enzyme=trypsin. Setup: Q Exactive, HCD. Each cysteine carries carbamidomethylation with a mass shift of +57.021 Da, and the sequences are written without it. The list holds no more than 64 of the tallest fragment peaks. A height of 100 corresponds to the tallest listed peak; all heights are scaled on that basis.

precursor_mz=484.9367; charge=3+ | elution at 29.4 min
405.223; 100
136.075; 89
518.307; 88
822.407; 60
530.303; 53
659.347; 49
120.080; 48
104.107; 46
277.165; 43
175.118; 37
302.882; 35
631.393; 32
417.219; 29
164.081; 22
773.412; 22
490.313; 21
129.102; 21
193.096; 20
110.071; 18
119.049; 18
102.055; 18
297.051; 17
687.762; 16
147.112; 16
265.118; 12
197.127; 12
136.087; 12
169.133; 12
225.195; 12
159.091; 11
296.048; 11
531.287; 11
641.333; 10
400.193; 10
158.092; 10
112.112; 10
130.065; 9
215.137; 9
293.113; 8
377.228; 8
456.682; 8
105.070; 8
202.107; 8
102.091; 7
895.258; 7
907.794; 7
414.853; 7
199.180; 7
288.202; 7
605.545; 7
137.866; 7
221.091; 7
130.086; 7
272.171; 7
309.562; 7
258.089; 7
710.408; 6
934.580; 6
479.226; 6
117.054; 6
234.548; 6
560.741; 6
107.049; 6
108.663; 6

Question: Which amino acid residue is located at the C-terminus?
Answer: Arginine (R).

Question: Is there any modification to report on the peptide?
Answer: Reportable modification: yes; an acetaldehyde adduct on the N-terminus.

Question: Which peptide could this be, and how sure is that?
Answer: [+26.0157]-HLQIIYEINQR
Confidence in the match: 85%

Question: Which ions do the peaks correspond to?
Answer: 102.06 Imm-E, 110.07 Imm-H, 136.08 Imm-Y, 136.09 a1, 158.09 y1-NH3, 164.08 b1, 175.12 y1, 265.12 int YE-CO, 277.17 b2, 293.11 int YE, 377.23 a3, 400.19 y3-NH3, 405.22 b3, 417.22 y3, 490.31 a4, 518.31 b4, 530.30 y4, 631.39 b5, 641.33 y5-H2O, 659.35 y5, 822.41 y6

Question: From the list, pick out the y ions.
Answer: y1, y3, y4, y5 and y6.

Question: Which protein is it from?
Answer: Glycogen phosphorylase, muscle form (Pygm, Q9WUB3), residues 400 to 410; the same sequence is also encoded elsewhere (other genes: 1).

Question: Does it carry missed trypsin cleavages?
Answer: No site was missed.

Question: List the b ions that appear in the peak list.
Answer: b1, b2, b3, b4 and b5.